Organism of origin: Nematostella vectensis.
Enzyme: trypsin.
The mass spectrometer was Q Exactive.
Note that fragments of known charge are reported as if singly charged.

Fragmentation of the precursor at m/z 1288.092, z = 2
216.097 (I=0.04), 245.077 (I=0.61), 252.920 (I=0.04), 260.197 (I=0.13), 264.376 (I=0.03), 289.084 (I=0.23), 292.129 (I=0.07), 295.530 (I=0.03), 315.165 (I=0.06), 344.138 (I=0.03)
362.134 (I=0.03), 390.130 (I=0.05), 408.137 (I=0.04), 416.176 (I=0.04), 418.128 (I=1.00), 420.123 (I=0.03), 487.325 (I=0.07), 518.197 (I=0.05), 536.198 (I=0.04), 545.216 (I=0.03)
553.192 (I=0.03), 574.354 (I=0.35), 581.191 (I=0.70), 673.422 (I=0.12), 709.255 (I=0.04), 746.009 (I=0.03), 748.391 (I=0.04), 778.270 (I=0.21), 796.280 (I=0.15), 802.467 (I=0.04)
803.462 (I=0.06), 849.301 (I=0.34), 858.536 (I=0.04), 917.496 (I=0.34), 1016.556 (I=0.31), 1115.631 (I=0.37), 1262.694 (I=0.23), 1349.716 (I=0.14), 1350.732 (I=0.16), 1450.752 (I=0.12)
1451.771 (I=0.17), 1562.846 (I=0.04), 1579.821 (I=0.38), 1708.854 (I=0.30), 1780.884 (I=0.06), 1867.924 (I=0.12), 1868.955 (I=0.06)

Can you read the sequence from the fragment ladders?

The neutral mass of the precursor (m/z 1288.092, 2+) is 2574.169 Da.

y ions read from the C-terminal end; the starting point is water plus a proton (19.018):
y2 260.197: +241.179 = a mass that would fit K + L/I
y4 487.325: +227.128 = a mass that would fit A + R, or L/I + N, or Q + V
y5 574.354: +87.029 = S
y6 673.422: +99.068 = V
y7 802.467: +129.045 = E
y8 917.496: +115.029 = D
y9 1016.556: +99.060 = V
y10 1115.631: +99.075 = V
y11 1262.694: +147.063 = F
y12 1349.716: +87.022 = S
y13 1450.752: +101.036 = T
y15 1708.854: +258.102 = a gap consistent with E + E
MH+ minus the last y ion: 866.32 = an unresolved gap

b series, N-terminal end first, starting from the mass of a proton (1.007):
b2 289.084: +288.077 = a mass that would fit C(+57.02) + Q
b3 418.128: +129.044 = E
b4 581.191: +163.063 = Y
b5 709.255: +128.064 = Q
b6 796.280: +87.025 = S

From b 796.280, y 1708.854 and the neutral mass: 71.05 = A

Partial sequence: <288.077>EYQSA<258.102>TSFVVDEVS<227.128><241.179>.

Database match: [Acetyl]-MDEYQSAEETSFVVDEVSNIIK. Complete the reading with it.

- [Acetyl]-MD: calculated 288.078, observed 288.077
- EE: calculated 258.085, observed 258.102
- NI: calculated 227.127, observed 227.128
- IK: calculated 241.179, observed 241.179
Peptide mass: 2574.168 Da (calculated).

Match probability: 0.99
Peak identities:
260.197	y2
487.325	y4
574.354	y5
673.422	y6
802.467	y7
917.496	y8
1016.556	y9
1115.631	y10
1262.694	y11
1349.716	y12
1450.752	y13
1579.821	y14
1708.854	y15
289.084	b2
418.128	b3
581.191	b4
709.255	b5
796.280	b6
778.270	b6-H2O
849.301	b7-H2O
390.130	a3
553.192	a4
216.097	internal QS
245.077	internal DE
292.129	internal YQ
315.165	internal SNI
408.137	internal DEY
416.176	internal QSAE
536.198	internal DEYQ